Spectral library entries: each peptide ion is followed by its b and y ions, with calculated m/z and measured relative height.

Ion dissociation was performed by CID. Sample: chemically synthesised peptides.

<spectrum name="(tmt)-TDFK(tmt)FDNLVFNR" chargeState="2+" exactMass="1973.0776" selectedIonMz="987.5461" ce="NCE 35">
<Mz>762.426 1212.667 764.927 1528.847 446.245 900.490 769.935 1799.973 822.441 720.400 950.571 1024.521 1538.862 606.837 843.469 877.453 1097.640 1439.793 1643.874 436.230 648.383 663.858 1326.709 1381.779 535.299 691.393 1685.930 593.313 331.218</Mz>
<rel>100 88 63 23 18 11 10 10 9 8 8 8 8 7 7 6 6 5 5 4 4 4 4 4 3 3 3 2 1</rel>
<ion>"y6" "b6" "y10++" "y10" "b2" "b11++" "b9++" "b11" "y11++" "b8++" "b4" "y8" "b9" "b6++" "b10++" "y7" "b5" "b8" "y11" "y3" "y5" "b7++" "b7" "y9" "y4" "y9++" "b10" "b3" "b1"</ion>
</spectrum>

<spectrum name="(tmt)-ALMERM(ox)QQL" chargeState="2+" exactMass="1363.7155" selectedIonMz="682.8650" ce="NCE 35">
<Mz>617.318 545.332 414.291 301.207 1064.523 415.741 951.439 691.356 553.288 830.476 489.259 820.398 535.254 1105.570 260.160 388.219 977.511</Mz>
<rel>100 29 26 24 20 18 18 17 16 15 12 11 5 5 4 1 1</rel>
<ion>"b8++" "b3" "b2" "b1" "y8" "b5++" "y7" "y5" "b7++" "b5" "b6++" "y6" "y4" "b7" "y2" "y3" "b6"</ion>
</spectrum>

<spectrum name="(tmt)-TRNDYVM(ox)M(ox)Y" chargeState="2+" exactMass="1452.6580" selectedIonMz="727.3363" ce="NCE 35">
<Mz>716.389 563.282 476.152 978.521 636.799 358.698 738.284 1125.556 879.452 489.764 329.117 440.230 487.319 575.220 601.362 331.218 967.354 1123.455</Mz>
<rel>100 47 43 33 30 19 16 15 12 11 10 5 5 4 4 3 1 1</rel>
<ion>"b4" "b7++" "y3" "b6" "b8++" "b4++" "y5" "b7" "b5" "b6++" "y2" "b5++" "b2" "y4" "b3" "b1" "y7" "y8"</ion>
</spectrum>

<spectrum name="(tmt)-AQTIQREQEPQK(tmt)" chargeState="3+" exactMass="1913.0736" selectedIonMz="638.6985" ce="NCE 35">
<Mz>601.387 657.354 643.398 807.444 376.276 592.833 771.456 530.314 743.415 528.804 769.910 301.207 429.266 464.282 692.891 858.488 572.320 730.430 1313.701 504.334 987.531 705.881 1056.600 927.557 1184.658</Mz>
<rel>100 61 30 25 22 21 17 16 16 14 14 13 9 9 9 8 7 7 7 6 6 4 2 1 1</rel>
<ion>"y3" "b9++" "b4" "y11++" "y1" "b8++" "b5" "b3" "y10++" "b7++" "b11++" "b1" "b2" "b6++" "y9++" "y5" "y7++" "y4" "b9" "y2" "y6" "b10++" "b7" "b6" "b8"</ion>
</spectrum>

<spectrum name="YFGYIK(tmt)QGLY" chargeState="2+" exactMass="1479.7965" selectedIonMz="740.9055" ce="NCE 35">
<Mz>650.369 837.503 593.827 950.587 1001.566 585.840 659.374 1170.672 557.329 480.245 565.316 644.308 368.160 1129.624 352.187 531.224 311.139 1186.646 295.165 475.797 1113.651 501.287</Mz>
<rel>100 43 26 21 21 20 19 12 11 10 10 10 8 8 7 7 5 4 3 3 3 2</rel>
<ion>"b9++" "y5" "b8++" "y6" "b6" "y8++" "y9++" "y8" "y7++" "y4" "b7++" "b5" "b3" "b7" "y3" "b4" "b2" "b8" "y2" "y6++" "y7" "b6++"</ion>
</spectrum>

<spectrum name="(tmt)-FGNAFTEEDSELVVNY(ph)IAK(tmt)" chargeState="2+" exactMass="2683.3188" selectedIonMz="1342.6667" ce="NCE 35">
<Mz>1240.568 1444.765 1016.538 1228.690 1115.606 1125.541 917.469 996.499 1668.795 1569.727 1154.551 766.409 867.456 1456.643 1767.864 1559.792 1327.600 548.303 803.427 959.966 1918.925 376.276 844.921 1817.877 447.313 619.340 1033.500 909.442 1357.733 1881.907 560.397 1688.835 722.886 780.400</Mz>
<rel>100 62 44 43 32 30 29 28 25 24 21 20 18 16 15 14 13 8 8 8 8 7 7 7 6 6 5 4 4 4 3 3 2 2</rel>
<ion>"b9" "y10" "y6" "y8" "y7" "b8" "y5" "b7" "b13" "b12" "y18++" "b5" "b6" "b11" "b14" "y11" "b10" "b3" "y4" "y14++" "y14" "y1" "y12++" "y13" "y2" "b4" "y15++" "y13++" "y9" "b15" "y3" "y12" "y10++" "y11++"</ion>
</spectrum>

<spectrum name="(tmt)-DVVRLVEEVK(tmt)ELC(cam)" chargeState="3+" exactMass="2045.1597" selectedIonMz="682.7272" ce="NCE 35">
<Mz>851.492 877.501 520.819 778.433 1006.544 345.197 350.221 543.334 444.266 634.874 801.958 813.503 934.567 456.297 699.435 1135.587 406.763 752.424 1040.630 1169.673 1268.741 911.588 1234.655 1347.739</Mz>
<rel>100 52 48 33 33 29 29 24 19 19 19 19 19 14 14 14 10 10 10 10 10 5 5 5</rel>
<ion>"y12++" "y5" "b7++" "y4" "y6" "b1" "b4++" "b3" "b2" "b9++" "y11++" "b10++" "b12++" "b6++" "b4" "y7" "b5++" "y10++" "b7" "b8" "b9" "b6" "y8" "y9"</ion>
</spectrum>

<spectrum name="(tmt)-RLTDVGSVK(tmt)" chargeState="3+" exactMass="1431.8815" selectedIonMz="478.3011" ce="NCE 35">
<Mz>358.219 718.466 376.276 619.398 562.376 529.314 436.264 467.774 407.753 715.430 300.705 475.344 193.639 310.202 238.176 386.271 600.403 814.498 871.520 958.552</Mz>
<rel>100 40 35 19 9 7 6 6 5 4 3 3 2 2 1 1 1 1 1 1</rel>
<ion>"b4++" "y5" "y1" "y4" "y3" "b8++" "b6++" "y7++" "b5++" "b4" "b3++" "y2" "b1++" "y4++" "y2++" "b1" "b3" "b5" "b6" "b7"</ion>
</spectrum>

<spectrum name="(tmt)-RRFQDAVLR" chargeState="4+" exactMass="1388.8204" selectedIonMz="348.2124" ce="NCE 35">
<Mz>311.514 458.309 288.203 387.271 551.820 273.171 335.526 175.119 502.785 368.215 405.910 466.767 181.462 271.690 409.253 573.336</Mz>
<rel>100 53 40 8 6 5 5 4 4 3 2 2 1 1 1 1</rel>
<ion>"b5+++" "y4" "y2" "y3" "b7++" "b4+++" "y8+++" "y1" "y8++" "b7+++" "b8+++" "b5++" "b2+++" "b2++" "b4++" "y5"</ion>
</spectrum>

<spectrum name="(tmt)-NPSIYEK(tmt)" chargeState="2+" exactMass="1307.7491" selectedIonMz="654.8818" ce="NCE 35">
<Mz>965.551 344.213 668.382 376.276 933.488 781.466 505.318 528.298 804.445 868.498 441.266 483.279</Mz>
<rel>100 50 26 23 15 10 9 9 8 8 3 1</rel>
<ion>"y6" "b1" "y3" "y1" "b6" "y4" "y2" "b3" "b5" "y5" "b2" "y6++"</ion>
</spectrum>

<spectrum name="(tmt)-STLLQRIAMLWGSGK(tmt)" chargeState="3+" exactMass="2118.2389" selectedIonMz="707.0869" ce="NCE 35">
<Mz>577.351 678.915 763.430 622.373 772.477 771.955 902.029 674.392 800.466 376.276 464.793 644.418 520.329 851.505 876.514 531.334 556.853 433.297 794.963 521.335 738.421 872.492 1007.555 1356.823 843.982 1078.592 1191.676 317.202 418.250 1112.699 504.281 596.341 928.578 1041.662 1243.739 1542.903 289.179 382.219 438.761 539.799</Mz>
<rel>100 80 78 53 43 37 37 33 29 27 27 27 24 24 24 22 22 20 18 14 12 12 12 12 10 10 10 8 8 6 4 4 4 4 4 4 2 2 2 2</rel>
<ion>"y4" "b10++" "y5" "b9++" "b5" "b11++" "y14++" "y10++" "b12++" "y1" "b6++" "b4" "y3" "y13++" "y6" "b3" "b8++" "y2" "y12++" "b7++" "y11++" "b14++" "y7" "b10" "b13++" "y8" "y9" "b1" "b2" "b8" "y7++" "y9++" "b6" "b7" "b9" "b11" "y4++" "y5++" "y6++" "y8++"</ion>
</spectrum>

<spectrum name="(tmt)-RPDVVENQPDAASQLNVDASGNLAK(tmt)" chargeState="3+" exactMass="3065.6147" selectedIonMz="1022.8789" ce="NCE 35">
<Mz>1089.553 1004.557 690.359 982.505 889.530 925.530 868.942 1167.632 818.493 1217.669 1125.072 1168.588 598.351 731.461 1103.626 1310.662 1330.753 1346.180 950.502 1687.918 1379.712 761.397 376.276 447.313 796.488 1014.532 560.397 1254.120 725.878 1521.786 584.320 804.913 1032.040 1039.573 1197.098 674.440 1545.843 1458.811 386.271 697.419 1736.876 1136.074 1608.818 1899.997 299.679 463.269 520.290 1235.143 1341.183 1450.749 1616.880 1849.961 552.317 632.846 729.909 773.425 844.462 1185.609 1802.945 483.324 502.782 665.880 808.944 1071.553</Mz>
<rel>100 88 75 75 55 53 37 37 35 34 31 30 28 25 23 22 19 19 18 18 16 15 14 14 14 14 13 13 12 11 10 10 10 10 10 9 8 7 6 6 5 4 4 4 3 3 3 3 3 3 3 3 2 2 2 2 2 2 2 1 1 1 1 1</rel>
<ion>"b18++" "y8" "b10++" "b16++" "y7" "b6" "b14++" "b8" "y6" "y10" "b19++" "b20++" "b3" "y5" "y9" "b23++" "y11" "b24++" "y17++" "y15" "b10" "b12++" "y1" "y2" "b5" "y18++" "y3" "b22++" "b11++" "b12" "b8++" "b13++" "b17++" "b7" "b21++" "y4" "y13" "y12" "b1" "b4" "b14" "y20++" "b13" "y17" "b3++" "b6++" "b7++" "y22++" "y24++" "b11" "y14" "b15" "y9++" "b9++" "y12++" "y13++" "y15++" "y21++" "y16" "b2" "y8++" "y11++" "y14++" "y19++"</ion>
</spectrum>